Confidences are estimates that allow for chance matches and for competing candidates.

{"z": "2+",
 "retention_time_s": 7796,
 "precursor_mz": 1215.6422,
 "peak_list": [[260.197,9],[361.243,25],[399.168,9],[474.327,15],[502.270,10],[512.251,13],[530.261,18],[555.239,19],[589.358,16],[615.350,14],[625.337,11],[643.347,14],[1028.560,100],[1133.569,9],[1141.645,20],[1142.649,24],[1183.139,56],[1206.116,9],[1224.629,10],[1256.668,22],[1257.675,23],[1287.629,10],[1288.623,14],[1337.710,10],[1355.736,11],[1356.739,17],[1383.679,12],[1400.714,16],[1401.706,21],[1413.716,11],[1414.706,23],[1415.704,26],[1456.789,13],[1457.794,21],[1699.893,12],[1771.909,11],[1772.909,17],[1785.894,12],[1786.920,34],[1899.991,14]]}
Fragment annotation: 260.197 is y2 | 361.243 is y3 | 474.327 is y4 | 589.358 is y5 | 1028.560 is y9 | 1141.645 is y10 | 1256.668 is y11 | 1355.736 is y12 | 1456.789 is y13 | 555.239 is internal PENVD | 1142.649 is y10 iso1 | 1257.675 is y11 iso1 | 1356.739 is y12 iso1 | 1457.794 is y13 iso1
ID: (ac)-M(ox)KTILSNQTVDIPENVDITLK, probability 0.99
Chemical formula: C105H180N26O37S
Calculated monoisotopic mass: 2429.2723 Da
Share of listed intensity explained: 45%
Bond coverage: 9 of 20
Stretches of unproven order: M1-Q8, P13-V16, L20-K21

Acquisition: Organism of origin: Homo sapiens. Experimental condition: material: colon mucosal biopsy (sigmoid colon); clinical group: healthy; treatment: formalin-fixed paraffin-embedded; time: 30 min at room temperature before stabilization; method: label-free nanoLC-MS/MS, Q Exactive Plus, positive HCD. The enzyme used for digestion was trypsin. Fragmentation mode: HCD.